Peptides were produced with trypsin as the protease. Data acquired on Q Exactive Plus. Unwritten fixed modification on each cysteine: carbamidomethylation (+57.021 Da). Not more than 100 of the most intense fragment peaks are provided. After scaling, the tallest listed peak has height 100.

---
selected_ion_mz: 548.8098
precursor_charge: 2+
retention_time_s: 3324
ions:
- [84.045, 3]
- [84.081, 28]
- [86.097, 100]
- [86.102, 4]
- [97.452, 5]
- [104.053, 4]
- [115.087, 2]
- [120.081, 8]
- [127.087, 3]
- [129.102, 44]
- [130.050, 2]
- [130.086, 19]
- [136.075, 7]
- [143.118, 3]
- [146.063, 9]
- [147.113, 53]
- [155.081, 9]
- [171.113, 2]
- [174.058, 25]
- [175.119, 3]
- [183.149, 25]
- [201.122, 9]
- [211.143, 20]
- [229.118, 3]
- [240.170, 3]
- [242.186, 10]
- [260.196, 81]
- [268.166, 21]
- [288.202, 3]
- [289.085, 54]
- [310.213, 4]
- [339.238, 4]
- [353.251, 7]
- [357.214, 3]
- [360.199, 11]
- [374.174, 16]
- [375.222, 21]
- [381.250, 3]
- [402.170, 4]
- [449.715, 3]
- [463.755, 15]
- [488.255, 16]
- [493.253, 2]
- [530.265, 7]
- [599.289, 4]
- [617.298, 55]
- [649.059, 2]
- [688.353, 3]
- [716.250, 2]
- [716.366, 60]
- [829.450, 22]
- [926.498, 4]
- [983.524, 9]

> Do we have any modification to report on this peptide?
The answer is no.

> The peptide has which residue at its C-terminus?
Glutamine (Q)

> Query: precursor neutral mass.
1095.605 Da, from (m/z − 1.00728) × 2.

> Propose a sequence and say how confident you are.
LGPLVEQGRQ [secure, 99%]

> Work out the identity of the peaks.
86.10 = immonium L/I, 716.37 = y6, 617.30 = y5, 829.45 = y7, 268.17 = b3, 488.26 = y4, 463.76 = y8^2, 360.20 = y3, 983.52 = y9, 353.25 = a4, 310.21 = internal PLV, 926.50 = y8, 599.29 = y5-H2O, 84.05 = immonium E-H2O, 381.25 = b4, 240.17 = a3, 143.12 = a2, 171.11 = b2, 130.05 = y1-NH3

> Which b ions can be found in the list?
b2, b3 and b4.

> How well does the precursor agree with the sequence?
Theory gives m/z 548.8091; the error is then +1.3 ppm.

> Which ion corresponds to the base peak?
The peak at m/z 86.097 is immonium L/I: the immonium ion of leucine or isoleucine.